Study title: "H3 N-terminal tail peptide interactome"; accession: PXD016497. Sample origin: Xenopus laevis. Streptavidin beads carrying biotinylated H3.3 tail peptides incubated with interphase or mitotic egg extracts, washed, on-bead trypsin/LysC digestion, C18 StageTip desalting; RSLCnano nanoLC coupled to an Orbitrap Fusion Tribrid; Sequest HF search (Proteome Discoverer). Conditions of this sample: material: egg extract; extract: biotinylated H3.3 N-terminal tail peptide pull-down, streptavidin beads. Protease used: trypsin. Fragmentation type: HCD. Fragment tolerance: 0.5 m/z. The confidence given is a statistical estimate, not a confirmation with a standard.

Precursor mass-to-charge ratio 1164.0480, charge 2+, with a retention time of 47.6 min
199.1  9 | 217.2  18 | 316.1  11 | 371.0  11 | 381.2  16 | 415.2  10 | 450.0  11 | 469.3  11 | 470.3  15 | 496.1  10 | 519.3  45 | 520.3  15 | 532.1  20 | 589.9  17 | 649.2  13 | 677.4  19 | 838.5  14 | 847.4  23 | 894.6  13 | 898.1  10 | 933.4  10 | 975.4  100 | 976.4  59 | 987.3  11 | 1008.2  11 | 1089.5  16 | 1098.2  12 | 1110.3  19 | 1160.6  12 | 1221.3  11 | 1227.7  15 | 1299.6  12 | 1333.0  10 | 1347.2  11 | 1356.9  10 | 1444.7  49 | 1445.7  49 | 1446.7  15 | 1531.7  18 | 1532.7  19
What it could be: {"ESVTDYTSPSTALPSNSAPSSTK": "highly likely"}
Modified residues: none
Chemical formula: C97H155N25O41
Calculated mass: 2326.0812 Da
Error: +0.1 ppm
Intensity explained: 57%
Backbone bonds with an ion: 8 of 22
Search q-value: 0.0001
Protein match: BAT2 N-terminal domain-containing protein (XELAEV_18025442mg, A0A974HLV1)
Residues: 2055-2077
Organism: Xenopus laevis
Residues whose order the peaks leave open: E1-S2, T4-D5, Y6-T7, P9-L13, P14-N16, S17-A18, P19-K23
Fragment annotation:
199.1  9 <b2-H2O> | 217.2  18 <b2> | 316.1  11 <b3> | 371.0  11 <?> | 381.2  16 <?> | 415.2  10 <?> | 450.0  11 <?> | 469.3  11 <?> | 470.3  15 <?> | 496.1  10 <?> | 519.3  45 <y5> | 520.3  15 <y5 M+1> | 532.1  20 <b5> | 589.9  17 <?> | 649.2  13 <?> | 677.4  19 <y7> | 838.5  14 <?> | 847.4  23 <?> | 894.6  13 <?> | 898.1  10 <?> | 933.4  10 <?> | 975.4  100 <y10> | 976.4  59 <y10 M+1> | 987.3  11 <?> | 1008.2  11 <?> | 1089.5  16 <?> | 1098.2  12 <?> | 1110.3  19 <?> | 1160.6  12 <?> | 1221.3  11 <b12-H2O> | 1227.7  15 <?> | 1299.6  12 <?> | 1333.0  10 <?> | 1347.2  11 <?> | 1356.9  10 <?> | 1444.7  49 <y15> | 1445.7  49 <y15 M+1> | 1446.7  15 <?> | 1531.7  18 <y16> | 1532.7  19 <y16 M+1>